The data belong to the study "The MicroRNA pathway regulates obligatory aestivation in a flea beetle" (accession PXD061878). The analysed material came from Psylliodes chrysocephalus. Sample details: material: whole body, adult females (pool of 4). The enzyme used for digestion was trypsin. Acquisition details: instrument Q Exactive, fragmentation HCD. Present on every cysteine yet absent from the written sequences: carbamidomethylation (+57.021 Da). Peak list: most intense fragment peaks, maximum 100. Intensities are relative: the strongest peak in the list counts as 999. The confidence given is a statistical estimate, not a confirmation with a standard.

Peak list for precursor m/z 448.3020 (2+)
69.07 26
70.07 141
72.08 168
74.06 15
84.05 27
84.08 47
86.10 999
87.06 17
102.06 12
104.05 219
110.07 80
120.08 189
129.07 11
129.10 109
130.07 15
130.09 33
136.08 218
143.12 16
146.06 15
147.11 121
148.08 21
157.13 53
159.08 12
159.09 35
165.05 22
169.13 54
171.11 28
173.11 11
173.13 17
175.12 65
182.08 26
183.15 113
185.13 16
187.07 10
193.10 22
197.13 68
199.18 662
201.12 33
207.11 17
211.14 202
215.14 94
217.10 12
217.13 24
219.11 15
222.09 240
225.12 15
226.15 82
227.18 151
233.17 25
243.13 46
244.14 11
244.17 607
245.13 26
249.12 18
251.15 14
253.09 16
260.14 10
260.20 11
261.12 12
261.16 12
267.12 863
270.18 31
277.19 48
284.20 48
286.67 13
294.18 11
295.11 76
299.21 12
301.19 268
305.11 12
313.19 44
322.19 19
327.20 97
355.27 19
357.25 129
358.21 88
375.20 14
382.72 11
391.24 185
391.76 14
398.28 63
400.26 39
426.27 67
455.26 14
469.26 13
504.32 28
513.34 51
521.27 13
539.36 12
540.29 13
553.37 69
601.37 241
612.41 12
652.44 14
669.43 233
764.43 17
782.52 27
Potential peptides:
* IIGVIGVPK 99%
Mods: none | Monoisotopic mass: 894.5902 Da | Precursor mass error: -0.9 ppm | Protein match: transketolase (PSYICH_LOCUS6386, A0A9P0CXY2) | Position in protein: 584-592 | Neutral mass: 894.589 Da | Residues whose order the peaks leave open: none
Assigned peaks: 147.11 y1; 244.17 y2; 400.26 y4; 513.34 y5; 612.41 y6; 669.43 y7; 782.52 y8; 391.76 y8++; 227.18 b2; 284.20 b3; 553.37 b6; 652.44 b7; 129.10 y1-H2O; 130.09 y1-NH3; 226.15 y2-H2O; 199.18 a2; 143.12 int. IG-CO; 169.13 int. VP-CO; 171.11 int. IG; 197.13 int. VP; 270.18 int. IGV; 327.20 int. GVIG; 70.07 immonium P; 72.08 immonium V; 84.08 immonium K-NH3; 86.10 immonium L/I
Another precursor seems to contribute: MYPIFPK, charge 2, m/z 448.24; its peaks: 295.11 b2; 391.24 y3; 504.32 y4; 601.37 y5; 764.43 y6